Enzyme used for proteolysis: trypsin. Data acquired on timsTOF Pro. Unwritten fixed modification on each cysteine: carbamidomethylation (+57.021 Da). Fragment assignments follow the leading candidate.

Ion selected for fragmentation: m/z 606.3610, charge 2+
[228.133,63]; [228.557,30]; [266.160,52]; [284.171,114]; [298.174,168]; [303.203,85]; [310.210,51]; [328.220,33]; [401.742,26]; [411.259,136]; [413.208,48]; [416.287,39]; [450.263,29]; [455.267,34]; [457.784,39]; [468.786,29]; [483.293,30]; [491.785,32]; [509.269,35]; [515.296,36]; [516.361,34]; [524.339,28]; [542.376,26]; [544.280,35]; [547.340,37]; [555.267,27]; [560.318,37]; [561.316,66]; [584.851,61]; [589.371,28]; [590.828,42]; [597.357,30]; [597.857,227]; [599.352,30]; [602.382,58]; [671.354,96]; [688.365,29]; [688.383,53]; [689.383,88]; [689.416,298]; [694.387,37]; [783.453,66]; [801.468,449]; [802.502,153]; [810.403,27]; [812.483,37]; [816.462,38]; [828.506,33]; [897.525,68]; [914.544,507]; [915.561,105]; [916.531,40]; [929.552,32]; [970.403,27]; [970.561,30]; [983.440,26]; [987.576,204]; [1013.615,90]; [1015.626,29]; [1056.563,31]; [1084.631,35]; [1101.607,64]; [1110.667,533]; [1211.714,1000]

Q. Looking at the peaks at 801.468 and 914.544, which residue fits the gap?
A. The two peaks differ by 113.076; this matches leucine or isoleucine (L/I), residue mass 113.084.

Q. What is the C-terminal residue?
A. The residue is lysine (K).

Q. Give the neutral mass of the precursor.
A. Computed: 1210.707 Da. Method: (m/z − 1.00728) × 2.

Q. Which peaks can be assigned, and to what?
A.
y(2)-18 266.160
y(2) 284.171
b(3) 298.174
int. PVL 310.210
b(4) 411.259
y(7)^2 457.784
b(5) 524.339
y(4) 560.318
precursor-18^2 597.357
y(5)-17 671.354
y(5) 688.383
y(6) 801.468
y(7)-17 897.525
y(7) 914.544
y(8) 1013.615
y(9) 1110.667
precursor 1211.714

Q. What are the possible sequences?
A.
#1 TPVLLQYLHK (99%)

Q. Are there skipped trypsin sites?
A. No, none.

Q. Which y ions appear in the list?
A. y2, y4, y5, y6, y7, y8 and y9.